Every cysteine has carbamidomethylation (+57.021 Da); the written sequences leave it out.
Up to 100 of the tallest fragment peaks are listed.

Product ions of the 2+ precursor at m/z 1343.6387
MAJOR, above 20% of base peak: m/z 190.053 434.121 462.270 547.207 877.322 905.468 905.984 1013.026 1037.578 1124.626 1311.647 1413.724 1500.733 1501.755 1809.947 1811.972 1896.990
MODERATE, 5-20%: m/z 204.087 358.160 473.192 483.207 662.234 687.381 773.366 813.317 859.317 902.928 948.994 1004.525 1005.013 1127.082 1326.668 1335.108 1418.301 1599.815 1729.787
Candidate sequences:
* [+42.0106]-M[+15.9949]EDLDQSPLVSSSDSPPRPQPAFK: 0.99
Mods: acetylation on the N-terminus and oxidation on M1; Calculated monoisotopic mass: 2685.2592 Da; Matched intensity: 74%; Cleavages seen: 14 of 23; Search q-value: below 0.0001; Order taken from the database: E2-D3, P8-L9, S13-D14, P16-R18, P19-Q20, P21-K24
Peak labels: [(190.05, "b1"), (358.16, "EDL internal"), (434.12, "b3"), (462.27, "y4"), (483.21, "b4-CH4SO"), (547.21, "b4"), (662.23, "b5"), (687.38, "y6"), (859.32, "b7-H2O"), (877.32, "b7"), (905.47, "y17++"), (948.99, "y18++"), (1004.53, "y19-NH3++"), (1013.03, "y19++"), (1037.58, "y9"), (1124.63, "y10"), (1127.08, "y21++"), (1326.67, "y12"), (1335.11, "precursor-NH3++"), (1413.72, "y13"), (1500.73, "y14"), (1599.82, "y15"), (1809.95, "y17"), (1896.99, "y18")]

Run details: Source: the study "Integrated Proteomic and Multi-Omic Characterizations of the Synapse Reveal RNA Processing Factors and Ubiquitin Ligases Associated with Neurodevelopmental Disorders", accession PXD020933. Organisms in this study: Homo sapiens and Mus musculus. Sample conditions: strain: hiPSC-derived induced neurons; material: induced neurons; time: 3 weeks; extract: postsynaptic density fraction. Cleaved with trypsin. Mass spectrometer: Q Exactive. Fragmentation method: HCD.